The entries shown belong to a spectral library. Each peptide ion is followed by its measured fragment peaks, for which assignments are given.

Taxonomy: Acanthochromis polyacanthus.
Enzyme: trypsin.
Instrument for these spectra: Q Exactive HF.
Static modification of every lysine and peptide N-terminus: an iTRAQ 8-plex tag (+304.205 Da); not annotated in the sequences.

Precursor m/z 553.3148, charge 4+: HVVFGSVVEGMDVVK
102.056 [155] <immonium E>
104.053 [360] <immonium M>
141.102 [89]
143.100 [97]
145.110 [78]
147.107 [86]
149.116 [83]
161.074 [124] <GM-28 internal>
171.149 [118] <VV-28 internal>
187.108 [181] <SV internal>
189.069 [118] <GM internal>
199.144 [40] <VV internal>
201.124 [69] <VE-28 internal>
201.183 [374]
205.190 [137]
215.122 [43]
219.194 [285]
223.201 [90]
229.118 [161] <VE internal>
247.075 [89] <MD internal>
286.139 [133] <VEG internal>
300.101 [158]
304.096 [103] <GMD internal>
305.210 [104] <tag ion>
415.127 [42]
433.138 [43] <EGMD internal>
442.269 [233] <b1>
450.315 [41]
451.316 [999] <y1>
457.263 [76] <b6-18^2>
541.336 [183] <b2>
550.383 [604] <y2>
640.405 [184] <b3>
649.449 [40] <y3>
764.474 [76] <y4>
787.473 [40] <b4>
913.515 [119] <b6-18>
931.526 [110] <b6>
1012.580 [75] <b7-18>
1030.596 [92] <b7>
Confidence: confident

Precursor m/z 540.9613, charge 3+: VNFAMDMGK
104.053 [869] <immonium M>
136.076 [350]
139.086 [251]
141.092 [90]
141.102 [219]
143.100 [430]
145.110 [324]
147.108 [363]
149.116 [215]
161.111 [221]
163.101 [149]
165.117 [72]
166.102 [72]
171.077 [75]
175.118 [140]
201.183 [999]
203.184 [90]
205.190 [238]
219.080 [135]
219.194 [647]
221.195 [95]
223.201 [231]
247.075 [91]
305.210 [337] <tag ion>
376.241 [76]
404.277 [350] <b1>
424.288 [76]
436.254 [132]
451.317 [533] <y1>
452.276 [181]
508.338 [660] <y2>
518.321 [849] <b2>
599.345 [174]
637.393 [164] <a3>
639.376 [159] <y3>
665.386 [425] <b3>
736.419 [295] <b4>
737.442 [61]
754.396 [153] <y4>
982.483 [95] <b6>
Confidence: confident

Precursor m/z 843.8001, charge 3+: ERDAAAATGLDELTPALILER
110.072 [225]
136.076 [80]
139.087 [91]
141.102 [137] <PA-28 internal>
143.100 [134]
145.110 [145]
147.108 [114]
149.116 [95]
161.111 [91]
169.098 [131] <PA internal>
175.119 [314] <y1>
201.183 [417]
203.184 [86]
205.190 [153]
219.194 [267]
223.201 [114]
245.076 [132] <DE internal>
282.181 [92] <PAL internal>
305.209 [126]
417.244 [76] <y3>
418.296 [76]
451.317 [262]
459.746 [65] <b6^2>
530.332 [90] <y4>
548.369 [206]
574.302 [180] <b9^2>
643.412 [125] <y5>
688.358 [252] <b11^2>
714.450 [98] <y6>
752.876 [187] <b12^2>
811.503 [999] <y7>
868.531 [127]
912.553 [384] <y8>
918.499 [103] <b6>
963.506 [66]
989.531 [146] <b7>
1025.640 [215] <y9>
1147.598 [126] <b9>
1154.678 [137] <y10>
1269.706 [191] <y11>
Confidence: confident

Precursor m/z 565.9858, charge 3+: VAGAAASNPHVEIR
110.071 [321] <immonium H>
129.066 [79] <AG internal>
139.087 [89]
143.100 [223]
145.109 [109]
147.108 [72]
149.116 [86]
158.093 [79] <y1-17>
161.109 [63]
166.060 [116]
175.119 [499] <y1>
200.103 [107] <AGA internal>
201.182 [231]
207.123 [297] <PH-28 internal>
219.193 [91]
235.119 [390] <PH internal>
271.176 [74] <y2-17>
273.117 [58] <ASN internal>
288.202 [999] <y2>
305.210 [202] <tag ion>
315.107 [62]
376.284 [75] <a1>
404.278 [731] <b1>
417.243 [238] <y3>
475.314 [323] <b2>
516.313 [709] <y4>
532.335 [562] <b3>
575.379 [191] <a4>
603.374 [951] <b4>
653.374 [337] <y5>
674.412 [620] <b5>
675.405 [68]
745.446 [187] <b6>
750.426 [931] <y6>
814.463 [89] <b7-18>
832.481 [90] <b7>
864.461 [85] <y7>
946.516 [118] <b8>
951.492 [219] <y8>
1022.546 [90] <y9>
Confidence: confident